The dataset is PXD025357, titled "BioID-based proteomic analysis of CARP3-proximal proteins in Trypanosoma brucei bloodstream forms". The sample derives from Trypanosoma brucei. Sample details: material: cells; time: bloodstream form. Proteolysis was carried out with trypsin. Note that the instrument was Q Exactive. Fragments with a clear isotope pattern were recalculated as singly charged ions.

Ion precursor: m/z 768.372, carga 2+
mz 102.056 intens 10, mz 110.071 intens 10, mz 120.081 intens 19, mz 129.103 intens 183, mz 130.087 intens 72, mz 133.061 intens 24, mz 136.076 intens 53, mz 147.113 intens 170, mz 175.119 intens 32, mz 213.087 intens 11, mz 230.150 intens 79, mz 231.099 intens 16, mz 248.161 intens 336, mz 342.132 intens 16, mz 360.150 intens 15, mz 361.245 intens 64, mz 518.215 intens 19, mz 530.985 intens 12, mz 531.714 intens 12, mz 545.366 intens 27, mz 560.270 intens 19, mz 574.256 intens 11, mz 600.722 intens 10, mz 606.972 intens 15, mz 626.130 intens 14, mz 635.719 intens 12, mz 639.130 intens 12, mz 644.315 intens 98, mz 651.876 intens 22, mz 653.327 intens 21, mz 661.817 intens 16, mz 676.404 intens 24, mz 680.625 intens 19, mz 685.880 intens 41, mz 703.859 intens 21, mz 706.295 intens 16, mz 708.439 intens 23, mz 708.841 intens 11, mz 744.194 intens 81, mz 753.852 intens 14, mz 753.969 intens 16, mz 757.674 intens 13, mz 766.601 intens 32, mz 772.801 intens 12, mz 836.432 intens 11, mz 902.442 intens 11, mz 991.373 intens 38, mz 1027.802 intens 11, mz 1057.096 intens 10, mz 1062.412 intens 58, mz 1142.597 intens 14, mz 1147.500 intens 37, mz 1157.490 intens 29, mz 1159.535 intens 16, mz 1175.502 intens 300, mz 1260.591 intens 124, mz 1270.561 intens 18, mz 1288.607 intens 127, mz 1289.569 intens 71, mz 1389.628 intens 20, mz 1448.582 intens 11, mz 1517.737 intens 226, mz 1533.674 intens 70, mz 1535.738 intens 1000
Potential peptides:
#1 ETEMNDRDALITK [secure, 99%]
Modifications: none | Theoretical neutral mass: 1534.7297 Da | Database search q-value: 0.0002 | Protein: Heat shock protein, putative (Tb10.389.0880, Q388X2) | Location: 584-596 | Organism: Trypanosoma brucei | Neutral mass: 1534.729 Da | Order not shown by the fragments: E3-D8
Peak annotations: 102.056 a1; 129.103 y1-H2O; 130.087 y1-NH3; 147.113 y1; 213.087 b2-H2O; 230.150 y2-H2O; 231.099 b2; 248.161 y2; 342.132 b3-H2O; 361.245 y3; 531.714 b9 2+; 545.366 y5; 644.315 y11-H2O 2+; 653.327 y11 2+; 703.859 y12 2+; 991.373 b8; 1062.412 b9; 1147.500 a10; 1157.490 b10-H2O; 1175.502 b10; 1260.591 a11; 1270.561 b11-H2O; 1288.607 b11; 1389.628 b12; 1535.738 parent